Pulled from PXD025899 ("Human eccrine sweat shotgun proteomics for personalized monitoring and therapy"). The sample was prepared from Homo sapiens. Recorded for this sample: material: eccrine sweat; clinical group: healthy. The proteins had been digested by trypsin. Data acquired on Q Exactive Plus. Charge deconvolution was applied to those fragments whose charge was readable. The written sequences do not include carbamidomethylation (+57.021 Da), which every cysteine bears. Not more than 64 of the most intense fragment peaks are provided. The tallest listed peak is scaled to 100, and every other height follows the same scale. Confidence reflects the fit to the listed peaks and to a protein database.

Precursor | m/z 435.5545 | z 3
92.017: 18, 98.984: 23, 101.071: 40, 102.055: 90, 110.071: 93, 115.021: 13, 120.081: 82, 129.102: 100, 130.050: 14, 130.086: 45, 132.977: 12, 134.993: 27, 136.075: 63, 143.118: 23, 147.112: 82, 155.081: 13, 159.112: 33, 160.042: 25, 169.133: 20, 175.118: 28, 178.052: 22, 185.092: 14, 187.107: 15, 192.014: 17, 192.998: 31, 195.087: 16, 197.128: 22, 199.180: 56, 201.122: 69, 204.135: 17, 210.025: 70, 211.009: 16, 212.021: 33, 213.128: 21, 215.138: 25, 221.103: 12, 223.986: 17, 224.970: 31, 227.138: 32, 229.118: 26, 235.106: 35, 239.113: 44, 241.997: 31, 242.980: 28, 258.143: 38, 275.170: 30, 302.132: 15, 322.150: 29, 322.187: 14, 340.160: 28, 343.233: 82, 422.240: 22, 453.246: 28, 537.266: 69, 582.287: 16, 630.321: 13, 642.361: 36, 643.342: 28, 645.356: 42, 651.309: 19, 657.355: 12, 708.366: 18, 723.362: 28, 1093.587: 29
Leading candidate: HTTIESVDFQK
Probability: 0.99
Modified residues: none
Formula: C57H89N15O20
Monoisotopic mass: 1303.6408 Da
Precursor error: +0.6 ppm
Backbone bonds with an ion: 8 of 10
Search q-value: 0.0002
Source protein: Serpin B12 (SERPINB12, Q96P63)
Species: Homo sapiens
Observed mass: 1303.642 Da
Peptide ends: one end was not made by the enzyme
Order not fixed by the main ion series: H1-T2, S6-V7
Ion assignments: y1-H2O 129.102 | imm. H 110.071 | imm. E 102.055 | imm. F 120.081 | y1 147.112 | y4 537.266 | y1-NH3 130.086 | b2 239.113 | imm. Q 101.071 | y2-NH3 258.143 | y2 275.170 | b3-H2O 322.150 | b4 453.246 | b3 340.160 | y6 723.362 | y3 422.240 | b6-H2O 651.309 | b5 582.287 | SVD internal 302.132 | b2-H2O 221.103